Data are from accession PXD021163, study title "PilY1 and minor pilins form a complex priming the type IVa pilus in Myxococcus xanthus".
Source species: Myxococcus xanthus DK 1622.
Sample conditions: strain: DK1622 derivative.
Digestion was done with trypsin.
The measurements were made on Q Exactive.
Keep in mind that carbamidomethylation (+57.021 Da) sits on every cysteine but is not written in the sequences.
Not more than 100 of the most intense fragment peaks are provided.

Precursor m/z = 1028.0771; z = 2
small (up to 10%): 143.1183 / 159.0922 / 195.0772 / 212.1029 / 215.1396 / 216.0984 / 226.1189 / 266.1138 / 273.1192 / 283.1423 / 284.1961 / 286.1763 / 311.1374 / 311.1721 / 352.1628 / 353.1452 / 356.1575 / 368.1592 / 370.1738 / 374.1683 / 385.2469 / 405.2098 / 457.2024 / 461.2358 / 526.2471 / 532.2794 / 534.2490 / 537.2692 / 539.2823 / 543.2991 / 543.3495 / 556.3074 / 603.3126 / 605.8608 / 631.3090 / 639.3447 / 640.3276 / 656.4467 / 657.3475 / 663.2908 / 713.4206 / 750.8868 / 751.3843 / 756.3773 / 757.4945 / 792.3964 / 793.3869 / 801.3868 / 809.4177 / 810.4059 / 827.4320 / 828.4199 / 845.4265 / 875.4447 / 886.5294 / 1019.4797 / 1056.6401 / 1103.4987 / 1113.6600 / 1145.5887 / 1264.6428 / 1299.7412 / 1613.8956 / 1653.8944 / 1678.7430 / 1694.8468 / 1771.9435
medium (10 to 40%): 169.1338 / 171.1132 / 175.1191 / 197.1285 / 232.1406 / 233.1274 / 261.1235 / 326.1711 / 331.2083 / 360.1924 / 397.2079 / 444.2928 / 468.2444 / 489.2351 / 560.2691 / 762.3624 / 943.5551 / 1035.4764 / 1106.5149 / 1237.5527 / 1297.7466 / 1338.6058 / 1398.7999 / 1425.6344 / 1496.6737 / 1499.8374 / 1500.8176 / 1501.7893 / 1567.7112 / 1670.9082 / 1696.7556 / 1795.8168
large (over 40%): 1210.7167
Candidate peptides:
  VALTGNTTSPGIGETLVLVGR	99%
Formula: C89H155N25O30 | Calculated monoisotopic mass: 2054.1372 Da | Precursor mass error: +1.2 ppm | Explained intensity: 42% | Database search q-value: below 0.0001 | Order not shown by the fragments: V1-A2, L16-V17
Ion assignments:
* 1210.7167 = y12
* 1297.7466 = y13
* 943.5551 = y9
* 232.1406 = y2
* 1398.7999 = y14
* 444.2928 = y4
* 1499.8374 = y15
* 331.2083 = y3
* 175.1191 = y1
* 1670.9082 = y17
* 171.1132 = b2
* 273.1192 = int TGN
* 1113.6600 = y11
* 1613.8956 = y16
* 827.4320 = b9-H2O
* 374.1683 = int TGNT
* 385.2469 = b4
* 284.1961 = b3
* 757.4945 = y7
* 605.8608 = y12²⁺
* 1771.9435 = y18
* 556.3074 = b6
* 539.2823 = b6-NH3
* 657.3475 = b7
* 640.3276 = b7-NH3
* 286.1763 = int ALT
* 828.4199 = b9-NH3
* 639.3447 = b7-H2O
* 1653.8944 = y17-NH3
* 1056.6401 = y10
* 845.4265 = b9
* 886.5294 = y8
* 143.1183 = a2
* 656.4467 = y6
Probably mixed in: YPVEAASTMACIVEETER/2 at m/z 1028.47, with b2 261.1235, b3 360.1924, y3 405.2098, b4 489.2351, y4 534.2490, b5 560.2691, b6 631.3090, y5 663.2908, y6 762.3624, y7 875.4447, y8 1035.4764, y9 1106.5149, y10 1237.5527, y11 1338.6058, y12 1425.6344, y13 1496.6737, y14 1567.7112, y15 1696.7556, y16 1795.8168